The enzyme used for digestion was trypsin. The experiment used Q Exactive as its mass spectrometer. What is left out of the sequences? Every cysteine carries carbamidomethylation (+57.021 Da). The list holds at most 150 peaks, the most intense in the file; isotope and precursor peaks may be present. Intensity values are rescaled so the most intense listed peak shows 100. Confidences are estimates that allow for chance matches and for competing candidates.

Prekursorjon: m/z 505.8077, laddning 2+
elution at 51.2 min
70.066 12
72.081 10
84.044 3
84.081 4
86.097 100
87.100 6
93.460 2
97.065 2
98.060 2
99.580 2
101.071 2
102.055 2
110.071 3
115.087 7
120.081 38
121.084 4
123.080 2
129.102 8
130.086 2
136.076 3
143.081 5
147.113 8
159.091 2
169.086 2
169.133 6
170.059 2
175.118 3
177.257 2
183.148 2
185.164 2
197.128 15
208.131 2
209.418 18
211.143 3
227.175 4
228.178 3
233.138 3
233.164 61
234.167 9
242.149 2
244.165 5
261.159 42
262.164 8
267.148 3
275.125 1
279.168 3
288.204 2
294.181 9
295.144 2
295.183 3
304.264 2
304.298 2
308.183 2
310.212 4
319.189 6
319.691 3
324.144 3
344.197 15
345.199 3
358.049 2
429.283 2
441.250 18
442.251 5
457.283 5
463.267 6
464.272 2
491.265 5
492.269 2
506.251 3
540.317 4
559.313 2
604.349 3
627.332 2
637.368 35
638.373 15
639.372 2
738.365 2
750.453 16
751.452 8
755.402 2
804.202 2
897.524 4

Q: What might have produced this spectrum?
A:
- IFLPVFFK (99%)

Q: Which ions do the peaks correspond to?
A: immonium P 70.066, immonium V 72.081, immonium K-NH3 84.081, immonium L/I 86.097, immonium L/I M+1 87.100, immonium F 120.081, immonium F M+1 121.084, y1-H2O 129.102, y1-NH3 130.086, y1 147.113, PV-CO internal 169.133, LP-CO internal 183.148, PV internal 197.128, LP internal 211.143, a2 233.164, a2 M+1 234.167, b2 261.159, b2 M+1 262.164, FF-CO internal 267.148, y2 294.181, FF internal 295.144, y2 M+1 295.183, LPV internal 310.212, y5²⁺ 319.189, y5²⁺ M+1 319.691, PVF internal 344.197, PVF internal M+1 345.199, y3 441.250, y3 M+1 442.251, FLPV internal 457.283, PVFF internal 491.265, PVFF internal M+1 492.269, y4 540.317, y5 637.368, y5 M+1 638.373, y5 M+2 639.372, y6 750.453, y6 M+1 751.452, y7 897.524

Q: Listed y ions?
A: y1, y2, y3, y4, y5, y6 and y7.